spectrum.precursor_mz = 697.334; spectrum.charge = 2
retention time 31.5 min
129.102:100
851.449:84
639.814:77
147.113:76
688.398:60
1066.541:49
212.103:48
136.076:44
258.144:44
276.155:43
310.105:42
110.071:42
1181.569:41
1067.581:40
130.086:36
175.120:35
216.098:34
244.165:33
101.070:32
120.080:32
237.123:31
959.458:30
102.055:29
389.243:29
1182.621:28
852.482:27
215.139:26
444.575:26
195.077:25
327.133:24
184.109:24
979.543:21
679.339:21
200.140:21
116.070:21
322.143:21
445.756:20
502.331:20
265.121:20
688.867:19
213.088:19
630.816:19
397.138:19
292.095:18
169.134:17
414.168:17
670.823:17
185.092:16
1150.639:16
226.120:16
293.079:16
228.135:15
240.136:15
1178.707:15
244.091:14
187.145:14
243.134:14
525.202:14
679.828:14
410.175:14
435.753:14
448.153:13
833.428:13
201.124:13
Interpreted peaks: 129.102 = y1-H2O | 851.449 = y7 | 639.814 = y11 2+ | 147.113 = y1 | 688.398 = y6 | 1066.541 = y9 | 212.103 = b2 | 136.076 = immonium Y | 258.144 = y2-H2O | 276.155 = y2 | 310.105 = b3-NH3 | 1181.569 = y10 | 130.086 = y1-NH3 | 216.098 = int. SQ | 101.070 = immonium Q | 102.055 = immonium E | 389.243 = y3 | 215.139 = int. EL-CO | 195.077 = b2-NH3 | 327.133 = b3 | 184.109 = a2 | 502.331 = y4 | 213.088 = int. PD | 630.816 = y11-H2O 2+ | 397.138 = b4-NH3 | 414.168 = b4 | 185.092 = int. PD-CO | 243.134 = int. EL | 525.202 = b5-NH3 | 833.428 = y7-H2O
Suggested sequence: NPDSQYGELIEK via the M+1 peak
Estimated confidence: 90%
Chemical formula: C60H93N15O23; Share of listed intensity explained: 60%; Neutral mass: 1392.653 Da (M+1 peak)

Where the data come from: organism=Homo sapiens. enzyme=trypsin. The technique used to fragment the peptides was HCD.